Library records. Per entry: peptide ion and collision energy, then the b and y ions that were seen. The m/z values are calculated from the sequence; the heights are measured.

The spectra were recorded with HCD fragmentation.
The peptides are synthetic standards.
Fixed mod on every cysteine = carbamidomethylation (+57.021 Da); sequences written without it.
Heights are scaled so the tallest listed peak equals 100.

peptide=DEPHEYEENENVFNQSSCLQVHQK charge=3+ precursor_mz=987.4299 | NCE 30
147.1128 8 y1
245.0768 20 b2
275.1714 21 y2
342.1296 5 b3
412.2303 100 y3
479.1885 24 b4
500.2556 6 y8++
511.2987 33 y4
572.2149 18 b9++
608.2311 30 b5
636.7362 29 b10++
639.3573 21 y5
664.8224 7 y11++
693.7577 33 b11++
738.3566 32 y12++
743.2919 35 b12++
752.4413 23 y6
771.2944 26 b6
900.3370 36 b7
912.4720 25 y7
937.8768 7 b15++
999.5040 56 y8
1029.3796 37 b8
1086.5360 90 y9
1143.4225 36 b9
1214.5946 26 y10
1272.4651 31 b10
1328.6376 42 y11
1386.5081 49 b11
1475.7059 36 y12
1485.5764 32 b12

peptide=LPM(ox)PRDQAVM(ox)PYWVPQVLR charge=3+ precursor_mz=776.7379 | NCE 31
175.1190 6 y1
211.1441 3 b2
288.2030 2 y2
306.6950 10 y5++
358.1795 2 b3
387.2714 2 y3
427.7131 3 b7++
463.2317 17 b8++
512.7659 23 b9++
515.3300 3 y4
579.3269 10 y9++
586.2836 28 b10++
612.3828 93 y5
634.8099 2 b11++
652.8446 6 y10++
711.4512 37 y6
716.3416 7 b12++
726.3604 2 b6
809.3812 3 b13++
854.4189 2 b7
858.9155 2 b14++
859.4402 1 y14++
897.5305 63 y7
907.4418 1 b15++
925.4560 16 b8
986.0171 7 y16++
1024.5244 25 b9
1060.5939 14 y8
1157.6466 100 y9
1171.5598 24 b10
1304.6820 5 y10
1431.6759 2 b12

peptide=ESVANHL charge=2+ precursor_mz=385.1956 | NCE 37
132.1019 1 y1
217.0819 4 b2
269.1608 100 y2
383.2037 19 y3
454.2408 42 y4
553.3093 6 y5
640.3413 1 y6

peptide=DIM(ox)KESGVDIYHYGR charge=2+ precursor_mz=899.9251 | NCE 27
175.1190 15 y1
229.1183 28 b2
232.1404 25 y2
376.1537 42 b3
395.2037 46 y3
504.2487 10 b4
532.2626 50 y4
633.2913 39 b5
648.3044 10 y11++
695.3260 44 y5
712.3519 62 y12++
720.3232 16 b6
777.3447 8 b7
785.8696 73 y13++
808.4100 62 y6
842.4116 41 y14++
876.4131 17 b8
923.4370 46 y7
991.4401 17 b9
1022.5054 19 y8
1079.5269 48 y9
1104.5242 7 b10
1166.5588 100 y10
1295.6014 62 y11
1404.6464 8 b12
1423.6964 19 y12

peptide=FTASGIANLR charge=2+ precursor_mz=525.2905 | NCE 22
175.1190 3 y1
249.1234 72 b2
288.2030 3 y2
293.6872 1 y5++
320.1605 6 b3
322.1979 1 y6++
365.7140 2 y7++
401.2325 14 y8++
402.2459 10 y3
407.1925 14 b4
451.7563 9 y9++
464.2140 5 b5
473.2831 41 y4
577.2980 8 b6
586.3671 14 y5
643.3886 41 y6
648.3351 2 b7
730.4206 51 y7
762.3781 1 b8
801.4577 100 y8
875.4622 1 b9
902.5054 10 y9

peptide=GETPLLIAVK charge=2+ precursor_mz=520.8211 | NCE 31
147.1128 14 y1
187.0713 53 b2
246.1812 6 y2
288.1190 18 b3
317.2183 16 y3
328.7389 1 y6++
377.2653 79 y7++
427.7891 26 y8++
430.3024 15 y4
498.2558 1 b5
543.3865 26 y5
656.4705 26 y6
753.5233 100 y7
854.5710 23 y8

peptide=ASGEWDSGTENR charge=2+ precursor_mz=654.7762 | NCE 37
159.0764 26 b2
175.1190 15 y1
216.0979 9 b3
289.1619 30 y2
345.1405 13 b4
418.2045 8 y3
482.7096 1 y8++
519.2521 9 y4
531.2198 4 b5
576.2736 33 y5
663.3057 100 y6
733.2787 1 b7
778.3326 74 y7
964.4119 48 y8
1093.4545 4 y9
1134.4335 1 b11
1150.4760 9 y10
1237.5079 1 y11

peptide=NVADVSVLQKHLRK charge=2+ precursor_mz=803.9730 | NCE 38
147.1128 36 y1
214.1186 100 b2
285.1557 26 b3
303.2139 13 y2
400.1827 55 b4
416.2980 15 y3
511.3351 7 y8++
553.3569 48 y4
586.2831 8 b6
604.3853 13 y10++
681.4518 20 y5
697.4174 16 y12++
809.5104 34 y6
922.5945 57 y7
1021.6629 26 y8
1108.6949 87 y9
1207.7633 47 y10
1322.7903 36 y11
1393.8274 66 y12

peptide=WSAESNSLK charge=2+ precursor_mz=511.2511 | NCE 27
147.1128 24 y1
260.1969 7 y2
274.1186 49 b2
339.1768 1 y6++
345.1557 3 b3
347.2289 10 y3
374.6954 2 y7++
418.2114 1 y8++
461.2718 12 y4
474.1983 2 b4
548.3038 36 y5
677.3464 37 y6
748.3835 100 y7
835.4156 85 y8

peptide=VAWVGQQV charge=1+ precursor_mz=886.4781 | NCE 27
118.0863 1 y1
171.1128 3 b2
246.1448 37 y2
357.1921 100 b3
374.2034 9 y3
431.2249 19 y4
456.2605 34 b4
513.2820 18 b5
530.2933 37 y5
641.3406 29 b6
716.3726 30 y6
769.3992 26 b7
787.4097 2 y7

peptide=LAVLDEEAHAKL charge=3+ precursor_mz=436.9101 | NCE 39
132.1019 9 y1
185.1284 100 b2
234.6501 3 y4++
260.1969 31 y2
284.1969 10 b3
331.2340 24 y3
399.2112 3 y7++
456.7247 6 y8++
468.2929 43 y4
539.3300 24 y5
797.4152 18 y7
912.4421 43 y8
1025.5262 16 y9

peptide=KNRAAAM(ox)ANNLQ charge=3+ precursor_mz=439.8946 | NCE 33
147.0764 72 y1
306.6824 5 b6++
380.2001 16 b7++
415.7187 14 b8++
472.7402 27 b9++
529.7617 100 b10++
541.3205 6 b5
586.3036 22 b11++
595.2908 16 y11++
612.3576 6 b6
759.3930 5 b7
944.4731 5 b9

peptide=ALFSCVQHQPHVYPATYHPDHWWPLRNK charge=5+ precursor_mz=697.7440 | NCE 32
147.1128 15 y1
185.1284 31 b2
261.1557 5 y2
314.2005 13 y5++
332.1969 5 b3
523.2540 6 b13+++
530.3409 4 y4
568.8093 14 y8++
626.3227 6 y9++
627.3937 100 y5
639.9884 4 y15+++
653.3115 15 b11++
674.8491 26 y10++
678.3279 8 b6
702.8457 7 b12++
727.3657 6 y17+++
743.3785 6 y11++
784.3774 16 b13++
805.4029 11 y19+++
813.4730 19 y6
829.3868 16 b21+++
868.4223 5 b15++
891.4133 7 b22+++
910.9526 7 y14++
943.4454 8 b8
959.4790 22 y15++
969.4844 13 y23+++
1041.0106 13 y16++
1071.5040 6 b9
1348.6909 8 y10